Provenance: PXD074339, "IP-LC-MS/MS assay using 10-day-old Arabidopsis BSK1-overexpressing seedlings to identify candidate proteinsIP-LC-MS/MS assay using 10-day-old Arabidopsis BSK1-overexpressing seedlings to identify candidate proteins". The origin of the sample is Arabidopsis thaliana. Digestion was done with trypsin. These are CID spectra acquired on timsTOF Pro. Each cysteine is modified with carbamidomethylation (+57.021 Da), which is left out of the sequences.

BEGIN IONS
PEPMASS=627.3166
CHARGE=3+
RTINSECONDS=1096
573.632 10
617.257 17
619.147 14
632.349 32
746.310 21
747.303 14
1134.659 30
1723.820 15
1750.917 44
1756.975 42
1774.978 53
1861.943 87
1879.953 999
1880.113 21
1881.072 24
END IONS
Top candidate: ERESDEPVAENPRVPR
Confidence in the match: 0.60
Other candidates: another sequence or form (prob. 0.40)
Observed mass: 1878.928 Da
Peak labels: 1879.953 p+, 1750.917 y15+, 632.349 y11++, 1134.659 y10+, 746.310 b6+